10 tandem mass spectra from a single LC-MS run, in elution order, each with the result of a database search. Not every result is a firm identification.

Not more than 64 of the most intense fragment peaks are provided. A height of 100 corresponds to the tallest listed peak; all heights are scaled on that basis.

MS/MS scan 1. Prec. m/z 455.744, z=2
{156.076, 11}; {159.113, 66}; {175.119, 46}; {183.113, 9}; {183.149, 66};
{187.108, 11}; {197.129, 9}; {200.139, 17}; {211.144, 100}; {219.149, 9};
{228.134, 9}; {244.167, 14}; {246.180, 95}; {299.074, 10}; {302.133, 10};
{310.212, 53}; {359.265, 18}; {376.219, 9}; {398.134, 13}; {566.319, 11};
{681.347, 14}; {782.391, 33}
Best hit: KTDMFLR
How sure: 85%
Could also be: none of these [15%]
Elemental formula: C40H67N11O11S; Intensity explained: 16%; Bond coverage: 4 of 6
Fragment annotation: y1 175.119, y4 566.319, y5 681.347, y6 782.391

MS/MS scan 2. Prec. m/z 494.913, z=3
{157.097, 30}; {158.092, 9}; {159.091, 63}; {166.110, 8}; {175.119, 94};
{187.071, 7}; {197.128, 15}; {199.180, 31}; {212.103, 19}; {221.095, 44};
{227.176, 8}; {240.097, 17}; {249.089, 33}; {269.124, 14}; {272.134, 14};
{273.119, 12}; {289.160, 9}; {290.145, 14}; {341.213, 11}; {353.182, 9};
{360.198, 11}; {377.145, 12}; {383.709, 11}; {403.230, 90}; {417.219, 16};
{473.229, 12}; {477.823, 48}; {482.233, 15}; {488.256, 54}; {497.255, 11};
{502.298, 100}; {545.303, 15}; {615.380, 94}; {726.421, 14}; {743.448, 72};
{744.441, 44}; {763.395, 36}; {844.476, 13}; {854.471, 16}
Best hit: unidentified

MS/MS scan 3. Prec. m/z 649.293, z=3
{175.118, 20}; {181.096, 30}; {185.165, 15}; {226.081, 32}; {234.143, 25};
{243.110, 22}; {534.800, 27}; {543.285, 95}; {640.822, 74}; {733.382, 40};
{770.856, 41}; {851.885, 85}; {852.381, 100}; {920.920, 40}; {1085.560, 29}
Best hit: not identified

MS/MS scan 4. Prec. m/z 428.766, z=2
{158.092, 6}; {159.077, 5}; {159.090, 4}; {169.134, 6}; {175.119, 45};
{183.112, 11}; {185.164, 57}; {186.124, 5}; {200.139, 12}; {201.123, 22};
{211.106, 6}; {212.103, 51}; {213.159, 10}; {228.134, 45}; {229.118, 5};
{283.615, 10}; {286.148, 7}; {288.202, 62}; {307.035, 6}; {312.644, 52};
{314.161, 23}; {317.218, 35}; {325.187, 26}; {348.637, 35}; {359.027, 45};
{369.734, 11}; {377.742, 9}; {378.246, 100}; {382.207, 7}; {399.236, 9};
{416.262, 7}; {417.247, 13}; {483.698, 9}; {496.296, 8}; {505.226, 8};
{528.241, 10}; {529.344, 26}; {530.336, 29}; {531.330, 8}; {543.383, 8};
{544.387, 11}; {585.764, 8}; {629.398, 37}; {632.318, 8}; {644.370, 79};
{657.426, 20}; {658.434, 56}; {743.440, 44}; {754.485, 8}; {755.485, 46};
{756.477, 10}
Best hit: LNVIELR
How sure: 90%
Elemental formula: C38H69N11O11; Intensity explained: 24%; Bond coverage: 5 of 6
Fragment annotation: y1 175.119, y2 288.202, y3 417.247, y5 629.398, y6 743.440, b2 228.134, y1-NH3 158.092, y3-H2O 399.236, b2-NH3 211.106, a2 200.139
Further peaks fit a co-eluting peptide: VPNIIGIK (2+, m/z 427.28): y3 317.218, y5 543.383, y6 657.426, y7 754.485

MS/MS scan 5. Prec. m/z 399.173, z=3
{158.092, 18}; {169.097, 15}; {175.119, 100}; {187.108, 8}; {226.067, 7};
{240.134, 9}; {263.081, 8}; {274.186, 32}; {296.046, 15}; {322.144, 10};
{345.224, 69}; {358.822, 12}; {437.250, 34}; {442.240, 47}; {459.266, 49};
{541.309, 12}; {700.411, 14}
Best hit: unidentified

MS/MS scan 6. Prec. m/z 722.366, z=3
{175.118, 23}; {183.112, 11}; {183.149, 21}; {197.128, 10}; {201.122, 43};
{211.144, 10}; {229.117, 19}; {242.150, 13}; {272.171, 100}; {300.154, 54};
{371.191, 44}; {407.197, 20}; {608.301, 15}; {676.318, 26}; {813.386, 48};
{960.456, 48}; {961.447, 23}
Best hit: none found

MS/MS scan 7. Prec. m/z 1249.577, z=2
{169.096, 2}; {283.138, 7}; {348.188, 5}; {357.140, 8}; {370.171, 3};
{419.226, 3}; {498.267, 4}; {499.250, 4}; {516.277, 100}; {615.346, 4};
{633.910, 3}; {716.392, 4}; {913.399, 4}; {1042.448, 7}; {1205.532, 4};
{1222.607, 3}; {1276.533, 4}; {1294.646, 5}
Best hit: LPGSDEWQEYASGSQFTVPANSK
How sure: 90%
Elemental formula: C110H160N28O39; Intensity explained: 91%; Bond coverage: 8 of 22
Fragment annotation: y3 348.188, y4 419.226, y5 516.277, y6 615.346, y7 716.392, y12 1222.607, b8 913.399, b9 1042.448, y5-H2O 498.267, y5-NH3 499.250, internal PA 169.096, internal PAN 283.138, internal PGSD 357.140, internal PANS 370.171

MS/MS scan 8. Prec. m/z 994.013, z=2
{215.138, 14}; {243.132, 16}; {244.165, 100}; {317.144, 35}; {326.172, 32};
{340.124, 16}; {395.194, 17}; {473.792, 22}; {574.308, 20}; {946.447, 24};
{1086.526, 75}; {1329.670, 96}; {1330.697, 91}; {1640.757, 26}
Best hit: EITSQVPLAFHLEYDPK
How sure: 60%
Could also be: none of these [40%]
Fragment annotation: y2 244.165, y11 1329.670, b2 243.132, b3-H2O 326.172, a2 215.138, internal TSQ 317.144

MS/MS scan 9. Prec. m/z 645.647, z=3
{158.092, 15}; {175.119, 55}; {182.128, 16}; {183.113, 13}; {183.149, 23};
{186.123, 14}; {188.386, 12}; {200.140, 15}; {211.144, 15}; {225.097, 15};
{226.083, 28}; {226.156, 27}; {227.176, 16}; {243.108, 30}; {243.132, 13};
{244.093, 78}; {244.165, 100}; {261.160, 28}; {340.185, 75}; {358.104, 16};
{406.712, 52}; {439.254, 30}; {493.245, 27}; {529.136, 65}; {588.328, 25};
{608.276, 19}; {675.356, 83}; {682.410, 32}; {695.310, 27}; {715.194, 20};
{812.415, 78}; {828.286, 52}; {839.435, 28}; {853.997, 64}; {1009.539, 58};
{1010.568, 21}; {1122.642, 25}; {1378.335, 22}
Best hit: not identified

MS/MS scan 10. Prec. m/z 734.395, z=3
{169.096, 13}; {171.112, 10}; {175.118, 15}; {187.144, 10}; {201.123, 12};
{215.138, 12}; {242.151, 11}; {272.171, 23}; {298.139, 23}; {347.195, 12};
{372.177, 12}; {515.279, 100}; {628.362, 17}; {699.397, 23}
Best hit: GISAEALQTFIEELAIPAEAK
How sure: 90%
Elemental formula: C99H161N23O33; Intensity explained: 68%; Bond coverage: 4 of 20
Fragment annotation: y5 515.279, y6 628.362, y7 699.397, b2 171.112, y2-NH3 201.123, internal PA 169.096, internal PAE 298.139

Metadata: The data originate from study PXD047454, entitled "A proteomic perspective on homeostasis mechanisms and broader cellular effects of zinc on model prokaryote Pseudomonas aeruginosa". The sample was prepared from Pseudomonas aeruginosa PAO1. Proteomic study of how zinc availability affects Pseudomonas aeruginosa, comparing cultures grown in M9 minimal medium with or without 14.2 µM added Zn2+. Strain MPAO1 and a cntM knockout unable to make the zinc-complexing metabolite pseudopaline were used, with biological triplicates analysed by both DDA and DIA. Digestion: trypsin. Recorded on Q Exactive.